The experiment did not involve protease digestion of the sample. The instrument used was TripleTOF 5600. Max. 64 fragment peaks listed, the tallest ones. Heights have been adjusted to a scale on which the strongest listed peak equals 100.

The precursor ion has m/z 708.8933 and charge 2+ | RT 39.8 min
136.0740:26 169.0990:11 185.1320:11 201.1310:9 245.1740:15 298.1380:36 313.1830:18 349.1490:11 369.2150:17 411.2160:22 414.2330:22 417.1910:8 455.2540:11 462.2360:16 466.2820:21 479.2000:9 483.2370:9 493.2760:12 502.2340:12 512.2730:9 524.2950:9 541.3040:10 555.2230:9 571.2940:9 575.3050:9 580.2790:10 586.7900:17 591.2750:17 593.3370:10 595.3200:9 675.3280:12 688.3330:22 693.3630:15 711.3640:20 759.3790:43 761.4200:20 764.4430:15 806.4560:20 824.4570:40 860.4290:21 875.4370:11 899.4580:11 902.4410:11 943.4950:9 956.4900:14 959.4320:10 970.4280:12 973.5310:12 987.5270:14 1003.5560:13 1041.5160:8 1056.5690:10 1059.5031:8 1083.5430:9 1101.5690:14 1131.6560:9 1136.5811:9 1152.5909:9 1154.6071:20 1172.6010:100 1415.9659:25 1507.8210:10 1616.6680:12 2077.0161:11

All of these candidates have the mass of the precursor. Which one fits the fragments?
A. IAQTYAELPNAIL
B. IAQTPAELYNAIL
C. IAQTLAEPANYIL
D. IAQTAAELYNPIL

It is B, IAQTPAELYNAIL.

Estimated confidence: 0.99
Labelled peaks:
1172.6010  b11
824.4570  b8
298.1380  internal-PAE
136.0740  imm. Y
688.3330  internal-PAELYN
414.2330  b4
1154.6071  b11-H2O
711.3640  b7
806.4560  b8-H2O
313.1830  b3
462.2360  internal-LYNA
693.3630  b7-H2O
1101.5690  b10
987.5270  b9
1003.5560  y9
493.2760  b5-H2O
185.1320  b2
349.1490  internal-YNA
593.3370  y5
1083.5430  b10-H2O